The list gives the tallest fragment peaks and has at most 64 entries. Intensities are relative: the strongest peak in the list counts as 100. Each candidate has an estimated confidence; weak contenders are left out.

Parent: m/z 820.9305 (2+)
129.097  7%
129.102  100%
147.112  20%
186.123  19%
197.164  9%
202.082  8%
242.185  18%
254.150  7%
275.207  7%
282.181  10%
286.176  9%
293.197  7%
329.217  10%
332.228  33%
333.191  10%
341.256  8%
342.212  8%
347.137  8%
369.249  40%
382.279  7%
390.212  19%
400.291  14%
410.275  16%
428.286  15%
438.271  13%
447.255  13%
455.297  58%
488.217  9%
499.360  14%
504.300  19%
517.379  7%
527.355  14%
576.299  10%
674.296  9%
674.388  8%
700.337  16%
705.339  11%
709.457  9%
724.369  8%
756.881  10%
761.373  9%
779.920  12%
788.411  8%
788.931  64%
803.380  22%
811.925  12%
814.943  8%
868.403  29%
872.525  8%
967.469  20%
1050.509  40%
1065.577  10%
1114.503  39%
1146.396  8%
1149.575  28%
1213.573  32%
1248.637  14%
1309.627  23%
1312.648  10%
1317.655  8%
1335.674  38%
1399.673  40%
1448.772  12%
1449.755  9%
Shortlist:
- KLSVVM(ox)VYEEDGKK, probability 99%
Mods: oxidation on M6; Formula: C72H121N17O24S; Precursor mass error: -1.6 ppm; Backbone bonds with an ion: 13 of 13; Order taken from the database: none
Fragment annotation: y1 (147.112); y2 (275.207); y3 (332.228); y4 (447.255); y5 (576.299); y6 (705.339); y7 (868.403); y8 (967.469); y9 (1114.503); y10 (1213.573); y11 (1312.648); y12 (1399.673); y12^2 (700.337); y13^2 (756.881); b2 (242.185); b3 (329.217); b4 (428.286); b5 (527.355); b6 (674.388); b11 (1309.627); y1-18 (129.102); y9-64 (1050.509); y10-64 (1149.575); y11-64 (1248.637); y12-64 (1335.674); b4-18 (410.275); b7-64 (709.457); b8-64 (872.525); a4 (400.291); a5 (499.360); prec-64^2 (788.931); prec-18^2 (811.925); SVV internal (286.176)

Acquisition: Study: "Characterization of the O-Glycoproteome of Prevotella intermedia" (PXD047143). The sample was prepared from Prevotella intermedia ATCC 25611 = DSM 20706. Recorded for this sample: strain: ATCC 25611. The digest was prepared with trypsin. Which instrument? Orbitrap Fusion Lumos.